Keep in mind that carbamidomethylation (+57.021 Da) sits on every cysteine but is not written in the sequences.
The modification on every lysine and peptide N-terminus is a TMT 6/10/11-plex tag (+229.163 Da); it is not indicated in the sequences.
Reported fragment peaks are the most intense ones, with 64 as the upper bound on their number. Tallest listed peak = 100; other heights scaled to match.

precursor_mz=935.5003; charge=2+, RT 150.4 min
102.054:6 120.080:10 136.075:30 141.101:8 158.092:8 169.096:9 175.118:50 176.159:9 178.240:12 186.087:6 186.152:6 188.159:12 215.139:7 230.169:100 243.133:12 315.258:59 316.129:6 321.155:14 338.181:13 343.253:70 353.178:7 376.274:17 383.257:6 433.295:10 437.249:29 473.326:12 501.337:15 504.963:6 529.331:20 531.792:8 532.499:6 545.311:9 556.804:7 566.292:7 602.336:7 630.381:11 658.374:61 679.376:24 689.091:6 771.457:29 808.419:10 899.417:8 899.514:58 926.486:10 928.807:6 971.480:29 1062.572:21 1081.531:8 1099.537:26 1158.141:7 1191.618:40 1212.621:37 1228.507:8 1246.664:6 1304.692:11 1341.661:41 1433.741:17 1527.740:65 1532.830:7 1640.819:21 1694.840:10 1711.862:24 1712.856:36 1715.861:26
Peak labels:
- 102.054: imm. E
- 136.075: imm. Y
- 158.092: y(1)-NH3
- 175.118: y(1)
- 215.139: int EL-CO
- 230.169: whole tag
- 243.133: int EL
- 315.258: a(1)
- 316.129: int WE
- 321.155: y(2)-NH3
- 338.181: y(2)
- 343.253: b(1)
- 437.249: y(3)
- 501.337: a(2)
- 529.331: b(2)
- 566.292: y(4)
- 630.381: a(3)
- 658.374: b(3)
- 679.376: y(5)
- 771.457: b(4)
- 808.419: y(6)
- 899.514: b(5)
- 926.486: precursor-H2O++
- 971.480: y(7)
- 1062.572: b(6)
- 1081.531: y(8)-H2O
- 1099.537: y(8)
- 1191.618: b(7)
- 1212.621: y(9)
- 1304.692: b(8)
- 1341.661: y(10)
- 1433.741: b(9)
- 1527.740: y(11)
Best candidate: LWELQYEIEVYR
How sure: very high
Modified residues: only the fixed ones
Mass error: -0.8 ppm
Explained intensity: 74%
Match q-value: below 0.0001
Protein match: fatty acid amide hydrolase (FAAH, A0ABI8A8D0)
Residues: 529-540
Measured neutral mass: 1868.986 Da
Order not fixed by the main ion series: none

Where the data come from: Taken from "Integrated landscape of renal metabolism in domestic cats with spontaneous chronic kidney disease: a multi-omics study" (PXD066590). Organism of origin: Felis catus. Conditions of this sample: material: kidney cortex. Peptides were generated by digestion with trypsin. Acquired on Orbitrap Fusion Lumos.